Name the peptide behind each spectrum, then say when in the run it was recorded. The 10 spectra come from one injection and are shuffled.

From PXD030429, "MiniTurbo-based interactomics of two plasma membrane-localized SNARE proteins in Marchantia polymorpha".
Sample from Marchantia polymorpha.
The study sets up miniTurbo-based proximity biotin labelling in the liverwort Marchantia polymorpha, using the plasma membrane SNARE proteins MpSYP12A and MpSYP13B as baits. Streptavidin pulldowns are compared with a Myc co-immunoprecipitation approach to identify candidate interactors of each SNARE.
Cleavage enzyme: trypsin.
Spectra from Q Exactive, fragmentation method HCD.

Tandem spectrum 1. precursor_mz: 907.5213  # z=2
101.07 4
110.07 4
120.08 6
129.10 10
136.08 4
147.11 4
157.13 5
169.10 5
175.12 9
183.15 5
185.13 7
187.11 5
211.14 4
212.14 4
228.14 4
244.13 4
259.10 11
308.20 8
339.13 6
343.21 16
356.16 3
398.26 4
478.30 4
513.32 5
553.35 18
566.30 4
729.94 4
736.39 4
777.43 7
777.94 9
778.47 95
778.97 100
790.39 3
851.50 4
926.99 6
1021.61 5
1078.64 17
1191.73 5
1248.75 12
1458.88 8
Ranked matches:
  SGNPPLGLGLGGLQPLPAR, 99%
Ion assignments: imm. Q = 101.07; int PA = 169.10; y1 = 175.12; int PL-CO = 183.15; int PL = 211.14; int GLG = 228.14; b3 = 259.10; int PPL = 308.20; b4-NH3 = 339.13; y3 = 343.21; b4 = 356.16; int PPLGL = 478.30; y5 = 553.35; b6 = 566.30; y15 2+ = 729.94; b8 = 736.39; y16 2+ = 778.47; y16 2+ isotope = 778.97; y8 = 851.50; y10 = 1021.61; y11 = 1078.64; y12 = 1191.73; y13 = 1248.75; y15 = 1458.88
tR = 98.4 min

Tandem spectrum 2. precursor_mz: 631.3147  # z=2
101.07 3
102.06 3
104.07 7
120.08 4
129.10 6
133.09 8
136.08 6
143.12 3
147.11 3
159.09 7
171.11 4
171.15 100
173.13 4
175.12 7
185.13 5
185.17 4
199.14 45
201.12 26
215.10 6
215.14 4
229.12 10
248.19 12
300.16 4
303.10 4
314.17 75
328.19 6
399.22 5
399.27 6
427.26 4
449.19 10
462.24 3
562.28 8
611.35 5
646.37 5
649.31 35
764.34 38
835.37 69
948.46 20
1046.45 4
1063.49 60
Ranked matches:
  VVDIADSLC(cam)NR, 99%
Ion assignments: a2 = 171.15; int SL-CO = 173.13; y1 = 175.12; int IA = 185.13; b2 = 199.14; int SL = 201.12; int VD = 215.10; int DI = 229.12; int DIA = 300.16; b3 = 314.17; int VDI = 328.19; int VDIA = 399.22; b4 = 427.26; y3 = 449.19; y4 = 562.28; y5 = 649.31; y6 = 764.34; y7 = 835.37; y8 = 948.46; y9-NH3 = 1046.45; y9 = 1063.49
tR = 90.2 min

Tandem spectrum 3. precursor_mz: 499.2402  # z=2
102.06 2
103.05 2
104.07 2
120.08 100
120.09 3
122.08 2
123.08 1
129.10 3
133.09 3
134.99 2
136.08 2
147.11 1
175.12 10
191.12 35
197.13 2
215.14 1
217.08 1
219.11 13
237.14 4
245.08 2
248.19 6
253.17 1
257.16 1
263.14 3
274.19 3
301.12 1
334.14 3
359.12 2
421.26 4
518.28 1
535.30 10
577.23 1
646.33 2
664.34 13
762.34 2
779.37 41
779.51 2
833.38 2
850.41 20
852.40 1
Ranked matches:
  FADENFVR, 99%
Ion assignments: imm. E = 102.06; imm. F = 120.08; y1 = 175.12; a2 = 191.12; int DE-CO = 217.08; b2 = 219.11; int DE = 245.08; y2-NH3 = 257.16; y2 = 274.19; b3 = 334.14; int DEN = 359.12; y3 = 421.26; y4 = 535.30; b5 = 577.23; y5-H2O = 646.33; y5 = 664.34; y6-NH3 = 762.34; y6 = 779.37; y7-NH3 = 833.38; y7 = 850.41
tR = 87.7 min

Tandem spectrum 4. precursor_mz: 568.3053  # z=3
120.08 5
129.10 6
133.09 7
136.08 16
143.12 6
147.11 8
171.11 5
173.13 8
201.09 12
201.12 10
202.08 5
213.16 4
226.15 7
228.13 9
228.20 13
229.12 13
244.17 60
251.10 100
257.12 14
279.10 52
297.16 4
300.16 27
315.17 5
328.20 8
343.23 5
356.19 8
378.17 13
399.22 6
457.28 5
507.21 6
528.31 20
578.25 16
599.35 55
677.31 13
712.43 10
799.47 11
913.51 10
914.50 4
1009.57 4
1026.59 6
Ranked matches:
  DYVEAVLNSLAANVPK, 99%
Ion assignments: y1-H2O = 129.10; imm. Y = 136.08; int AV-CO = 143.12; y1 = 147.11; int AV = 171.11; int SL-CO = 173.13; int EA = 201.09; int SL = 201.12; int NS = 202.08; int VL = 213.16; y2-H2O = 226.15; int LN = 228.13; int VE = 229.12; y2 = 244.17; a2 = 251.10; int AAN = 257.12; b2 = 279.10; int LNS-H2O = 297.16; int VEA = 300.16; int LNS = 315.17; y3 = 343.23; int AANV = 356.19; b3 = 378.17; int VEAV = 399.22; y4 = 457.28; b4 = 507.21; y5 = 528.31; b5 = 578.25; y6 = 599.35; b6 = 677.31; y7 = 712.43; y8 = 799.47; y9 = 913.51; y10-NH3 = 1009.57; y10 = 1026.59
tR = 102.2 min

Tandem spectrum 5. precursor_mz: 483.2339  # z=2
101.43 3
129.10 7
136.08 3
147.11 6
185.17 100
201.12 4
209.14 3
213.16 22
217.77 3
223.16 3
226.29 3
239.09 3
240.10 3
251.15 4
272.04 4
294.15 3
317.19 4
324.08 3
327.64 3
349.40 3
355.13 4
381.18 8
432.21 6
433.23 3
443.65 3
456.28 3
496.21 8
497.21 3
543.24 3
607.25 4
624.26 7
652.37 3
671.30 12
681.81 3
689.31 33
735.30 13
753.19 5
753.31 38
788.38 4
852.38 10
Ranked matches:
  LVEQDSM(ox)K, 99%
Ion assignments: y1-H2O = 129.10; y1 = 147.11; a2 = 185.17; b2 = 213.16; y2 = 294.15; y3-CH4SO = 317.19; y3 = 381.18; y4-CH4SO = 432.21; y4 = 496.21; y5 = 624.26; y6-CH4SO = 689.31; y6-H2O = 735.30; y6 = 753.31; y7-CH4SO = 788.38; y7 = 852.38
tR = 7.0 min

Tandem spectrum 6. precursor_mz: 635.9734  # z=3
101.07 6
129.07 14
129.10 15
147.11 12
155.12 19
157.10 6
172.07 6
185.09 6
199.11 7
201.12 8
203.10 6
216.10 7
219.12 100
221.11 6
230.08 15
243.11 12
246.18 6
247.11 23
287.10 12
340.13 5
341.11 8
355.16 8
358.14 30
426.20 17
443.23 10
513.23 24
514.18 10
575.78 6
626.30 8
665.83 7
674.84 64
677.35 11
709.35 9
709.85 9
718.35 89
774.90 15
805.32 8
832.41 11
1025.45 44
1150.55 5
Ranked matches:
  AGNDISPTTDEKSSEQVK, 99%
Ion assignments: a2 = 101.07; b2 = 129.07; y1-H2O = 129.10; y1 = 147.11; int SP-CO = 157.10; int GN = 172.07; int SP = 185.09; int PT = 199.11; int IS = 201.12; int TT = 203.10; int ND = 230.08; b3 = 243.11; y2 = 246.18; int GND = 287.10; b4-H2O = 340.13; b4-NH3 = 341.11; b4 = 358.14; y10 2+ = 575.78; y11 2+ = 626.30; y12-H2O 2+ = 665.83; y12 2+ = 674.84; y6 = 677.35; y13-H2O 2+ = 709.35; y13-NH3 2+ = 709.85; y13 2+ = 718.35; y14 2+ = 774.90; y15 2+ = 832.41; y10 = 1150.55
tR = 27.5 min

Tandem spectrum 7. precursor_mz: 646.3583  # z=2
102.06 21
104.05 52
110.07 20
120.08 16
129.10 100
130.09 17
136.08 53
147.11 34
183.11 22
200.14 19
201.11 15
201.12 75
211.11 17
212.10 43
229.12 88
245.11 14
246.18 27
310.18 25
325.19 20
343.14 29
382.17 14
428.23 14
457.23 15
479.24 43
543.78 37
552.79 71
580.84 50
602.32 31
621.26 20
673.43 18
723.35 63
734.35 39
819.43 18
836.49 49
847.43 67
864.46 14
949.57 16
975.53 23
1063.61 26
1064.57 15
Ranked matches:
  MPNIYNSLIVK, 99%
Ion assignments: imm. M = 104.05; y1-H2O = 129.10; y1-NH3 = 130.09; imm. Y = 136.08; y1 = 147.11; a2 = 201.11; y2 = 246.18; int PNI = 325.19; b3 = 343.14; y10 2+ = 580.84; y6 = 673.43; y7 = 836.49; y8 = 949.57; y9 = 1063.61
tR = 98.2 min

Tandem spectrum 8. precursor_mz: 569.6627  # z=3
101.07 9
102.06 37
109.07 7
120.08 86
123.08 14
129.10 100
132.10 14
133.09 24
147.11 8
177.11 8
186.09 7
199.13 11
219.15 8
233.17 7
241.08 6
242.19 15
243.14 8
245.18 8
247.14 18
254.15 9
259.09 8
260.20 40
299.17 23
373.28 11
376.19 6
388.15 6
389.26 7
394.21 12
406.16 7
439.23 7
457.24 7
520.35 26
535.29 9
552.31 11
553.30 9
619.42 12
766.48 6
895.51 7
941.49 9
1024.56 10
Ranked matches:
  IGQISAIEEFVFLKL, 99%
Ion assignments: imm. Q = 101.07; imm. E = 102.06; imm. F = 120.08; y1 = 132.10; int GQ = 186.09; int FV-CO = 219.15; int EE-H2O = 241.08; y2-H2O = 242.19; int IE = 243.14; int FV = 247.14; int EE = 259.09; y2 = 260.20; b3 = 299.17; y3 = 373.28; int EFV = 376.19; int EEF-H2O = 388.15; int FLK = 389.26; int FVF = 394.21; int EEF = 406.16; y4 = 520.35; b6-H2O = 552.31; b6-NH3 = 553.30; y5 = 619.42; y6 = 766.48; b9 = 941.49; y8 = 1024.56
tR = 104.2 min

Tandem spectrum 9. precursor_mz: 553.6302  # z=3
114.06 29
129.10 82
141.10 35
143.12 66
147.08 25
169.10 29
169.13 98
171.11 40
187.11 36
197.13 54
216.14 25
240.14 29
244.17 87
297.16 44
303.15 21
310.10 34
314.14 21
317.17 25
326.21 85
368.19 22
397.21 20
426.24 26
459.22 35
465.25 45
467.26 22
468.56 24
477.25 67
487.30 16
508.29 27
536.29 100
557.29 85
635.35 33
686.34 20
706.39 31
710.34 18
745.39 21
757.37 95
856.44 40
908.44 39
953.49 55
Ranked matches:
  VAPAAGPAAPVAEPSEPK, 99%
Ion assignments: y1-H2O = 129.10; a2 = 143.12; b2 = 171.11; y3 2+ = 187.11; int APA = 240.14; y2 = 244.17; int EPS = 314.14; int PVAE = 397.21; int PAAGPA = 465.25; b6 = 467.26; y9 2+ = 477.25; y5 = 557.29; b8 = 635.35; y6 = 686.34; b9 = 706.39; y7 = 757.37; y8 = 856.44; y9 = 953.49
tR = 71.8 min

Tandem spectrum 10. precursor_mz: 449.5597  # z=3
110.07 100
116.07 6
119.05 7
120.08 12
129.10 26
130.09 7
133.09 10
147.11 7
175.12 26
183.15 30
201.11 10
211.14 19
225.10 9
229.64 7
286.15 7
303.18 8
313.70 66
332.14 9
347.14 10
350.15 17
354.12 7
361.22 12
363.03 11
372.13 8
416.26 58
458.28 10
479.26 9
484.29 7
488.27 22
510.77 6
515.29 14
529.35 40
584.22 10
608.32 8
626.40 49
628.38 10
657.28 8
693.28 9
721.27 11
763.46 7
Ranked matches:
  M(ox)SHPDHPLIQR, 95%
Ion assignments: imm. H = 110.07; y1 = 175.12; int PL-CO = 183.15; int PL = 211.14; int SH = 225.10; y2-NH3 = 286.15; y2 = 303.18; y5 2+ = 313.70; int HPD = 350.15; b3-H2O = 354.12; b3 = 372.13; y3 = 416.26; y8-H2O 2+ = 479.26; y8 2+ = 488.27; y4 = 529.35; b5 = 584.22; y5 = 626.40; b6-CH4SO = 657.28; a6 = 693.28; b6 = 721.27; y6 = 763.46
Probably co-isolated: VREVKEDNVTLGPSVR (4+), giving y3 = 361.22; y4 = 458.28; b4 = 484.29; y5 = 515.29; y6 = 628.38
tR = 98.6 min